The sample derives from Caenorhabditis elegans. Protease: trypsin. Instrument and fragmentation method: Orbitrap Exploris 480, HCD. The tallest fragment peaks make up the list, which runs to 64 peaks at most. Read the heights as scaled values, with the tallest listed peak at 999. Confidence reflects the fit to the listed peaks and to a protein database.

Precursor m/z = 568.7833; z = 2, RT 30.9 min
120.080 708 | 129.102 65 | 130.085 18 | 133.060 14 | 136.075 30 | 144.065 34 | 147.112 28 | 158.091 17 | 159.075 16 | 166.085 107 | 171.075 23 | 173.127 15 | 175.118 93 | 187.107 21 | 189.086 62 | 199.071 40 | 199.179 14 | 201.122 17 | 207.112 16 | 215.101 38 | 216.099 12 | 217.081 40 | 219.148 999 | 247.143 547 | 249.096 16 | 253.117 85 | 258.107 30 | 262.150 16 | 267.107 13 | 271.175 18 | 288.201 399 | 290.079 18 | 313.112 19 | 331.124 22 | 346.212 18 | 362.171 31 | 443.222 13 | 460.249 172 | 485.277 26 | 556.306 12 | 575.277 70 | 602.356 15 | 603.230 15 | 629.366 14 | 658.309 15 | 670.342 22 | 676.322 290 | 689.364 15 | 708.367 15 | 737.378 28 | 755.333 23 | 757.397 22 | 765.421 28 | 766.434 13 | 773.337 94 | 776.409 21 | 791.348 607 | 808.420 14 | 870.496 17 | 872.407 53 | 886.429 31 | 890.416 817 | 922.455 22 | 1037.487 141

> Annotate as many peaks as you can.
175.118 (y1) | 288.201 (y2) | 460.249 (y4) | 575.277 (y5) | 676.322 (y6) | 791.348 (y7) | 890.416 (y8) | 1037.487 (y9) | 247.143 (b2) | 346.212 (b3) | 158.091 (y1-NH3) | 271.175 (y2-NH3) | 658.309 (y6-H2O) | 773.337 (y7-H2O) | 872.407 (y8-H2O) | 443.222 (b4-H2O) | 219.148 (a2) | 187.107 (VD-CO internal) | 189.086 (DT-CO internal) | 199.071 (DT-H2O internal) | 215.101 (VD internal) | 217.081 (DT internal) | 362.171 (FVD internal) | 120.080 (immonium F)

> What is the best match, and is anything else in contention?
{"VFVDTDGDLR": "99%"}

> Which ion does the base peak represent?
m/z 219.148 represents a2, namely the first 2 residues (VF), charge 1+, minus CO.

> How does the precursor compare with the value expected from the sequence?
We calculate m/z 568.7828, so the error is +1.0 ppm.

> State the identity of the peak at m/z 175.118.
Peak at m/z 175.118, assigned y1: the last residue (R), charge 1+.

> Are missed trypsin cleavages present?
Zero.